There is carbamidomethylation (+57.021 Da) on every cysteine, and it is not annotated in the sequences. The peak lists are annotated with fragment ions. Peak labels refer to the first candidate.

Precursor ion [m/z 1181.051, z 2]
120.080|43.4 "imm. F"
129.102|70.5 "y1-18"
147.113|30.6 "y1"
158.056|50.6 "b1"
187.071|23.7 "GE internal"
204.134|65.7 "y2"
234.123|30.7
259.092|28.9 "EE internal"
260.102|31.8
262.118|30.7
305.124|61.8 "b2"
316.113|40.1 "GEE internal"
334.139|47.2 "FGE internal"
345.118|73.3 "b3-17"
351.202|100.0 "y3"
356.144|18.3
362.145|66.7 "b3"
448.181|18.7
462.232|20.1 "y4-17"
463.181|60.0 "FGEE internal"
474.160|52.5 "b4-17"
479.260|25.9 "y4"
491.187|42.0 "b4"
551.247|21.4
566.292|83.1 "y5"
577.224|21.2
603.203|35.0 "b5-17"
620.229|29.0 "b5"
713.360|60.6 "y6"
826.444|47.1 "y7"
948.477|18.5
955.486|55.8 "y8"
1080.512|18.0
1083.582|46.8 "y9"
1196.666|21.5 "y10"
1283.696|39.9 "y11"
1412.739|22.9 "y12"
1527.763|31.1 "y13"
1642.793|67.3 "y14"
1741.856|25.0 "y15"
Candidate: [+43.0058]-NFGEEVDDESLKELFSQFGK - 99%
Molecular formula: C104H153N25O38
Calculated monoisotopic mass: 2360.0808 Da
Explained intensity: 88%
From protein: Polyadenylate-binding protein 4 (PABPC4, Q13310)
Residues: 197-216
Organism: Homo sapiens
Neutral mass: 2360.087 Da

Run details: Organism: Homo sapiens. The sample: clinical group: histologically normal; time: fetal; material: testis; extract: basic reversed-phase peptide fractionation; method: basic reversed-phase fractionation, LTQ Orbitrap Elite; fraction: 10. The sample was digested using trypsin. Method used for fragmentation: HCD.